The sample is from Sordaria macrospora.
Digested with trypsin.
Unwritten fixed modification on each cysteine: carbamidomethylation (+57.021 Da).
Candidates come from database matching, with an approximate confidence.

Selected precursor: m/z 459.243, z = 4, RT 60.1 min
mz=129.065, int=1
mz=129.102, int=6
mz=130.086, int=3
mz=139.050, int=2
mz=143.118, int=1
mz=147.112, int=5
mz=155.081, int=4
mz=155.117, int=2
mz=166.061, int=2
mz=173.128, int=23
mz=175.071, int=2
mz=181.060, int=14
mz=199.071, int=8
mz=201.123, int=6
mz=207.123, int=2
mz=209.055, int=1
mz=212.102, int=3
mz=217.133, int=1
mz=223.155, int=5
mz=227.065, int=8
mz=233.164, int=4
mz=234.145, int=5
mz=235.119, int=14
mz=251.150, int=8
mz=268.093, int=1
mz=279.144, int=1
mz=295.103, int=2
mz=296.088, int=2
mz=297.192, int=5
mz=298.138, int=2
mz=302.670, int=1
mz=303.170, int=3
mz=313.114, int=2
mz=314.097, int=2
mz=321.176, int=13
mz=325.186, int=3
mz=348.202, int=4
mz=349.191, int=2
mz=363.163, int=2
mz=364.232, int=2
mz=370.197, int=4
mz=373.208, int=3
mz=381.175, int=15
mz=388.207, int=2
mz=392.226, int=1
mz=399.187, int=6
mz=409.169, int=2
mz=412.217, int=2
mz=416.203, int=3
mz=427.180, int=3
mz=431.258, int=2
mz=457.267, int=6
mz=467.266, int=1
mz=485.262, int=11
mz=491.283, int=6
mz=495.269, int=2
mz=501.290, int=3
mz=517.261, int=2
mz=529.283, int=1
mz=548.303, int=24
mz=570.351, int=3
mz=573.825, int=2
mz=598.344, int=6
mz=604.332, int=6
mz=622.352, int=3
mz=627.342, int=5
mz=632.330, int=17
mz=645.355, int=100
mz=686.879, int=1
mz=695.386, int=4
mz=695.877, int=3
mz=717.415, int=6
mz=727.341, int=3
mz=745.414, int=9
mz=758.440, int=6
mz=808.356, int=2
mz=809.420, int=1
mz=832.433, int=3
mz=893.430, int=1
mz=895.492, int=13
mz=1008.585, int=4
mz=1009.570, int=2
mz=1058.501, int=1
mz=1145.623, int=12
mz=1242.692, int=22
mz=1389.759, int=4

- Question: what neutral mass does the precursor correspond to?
  1832.943 Da, where the mass equals 4 times (m/z − 1.00728).

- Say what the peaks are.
  129.10 y(1)-H2O; 130.09 y(1)-NH3; 147.11 y(1); 155.08 internal-PG; 173.13 internal-SI-CO; 175.07 internal-SS; 201.12 internal-SI; 207.12 internal-PH-CO; 212.10 internal-PGG; 223.16 internal-HI-CO; 227.07 b(2)-H2O; 234.15 y(2); 235.12 internal-PH; 251.15 internal-HI; 303.17 y(3)-H2O; 314.10 b(3)-H2O; 321.18 y(3); 325.19 internal-LPGG; 348.20 internal-PHI; 364.23 internal-IHL; 388.21 internal-HIH; 412.22 internal-PGGIS; 427.18 b(4)-H2O; 485.26 internal-PHIH; 491.28 y(5); 495.27 internal-IFPH; 501.29 internal-HIHL; 548.30 y(6); 598.34 internal-PHIHL; 627.34 y(7)-H2O; 645.36 y(7); 695.39 y(13)(2+); 758.44 y(8); 808.36 b(7)-H2O; 895.49 y(9); 1008.59 y(10); 1058.50 b(9)-H2O; 1242.69 y(12); 1389.76 y(13)

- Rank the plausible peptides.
  EDSIFPHIHLPGGISSK (prob. 99%)

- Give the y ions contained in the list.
  y1, y2, y3, y5, y6, y7, y8, y9, y10, y12 and y13.

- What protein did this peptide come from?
  DNA ligase (SMACR_00082, A0A8S8ZKB7), residues 756 to 772.

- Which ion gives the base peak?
  m/z 645.355 is assigned as y(7), that is, the last 7 residues (PGGISSK), charge 1+.

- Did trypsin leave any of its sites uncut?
  No missed cleavages.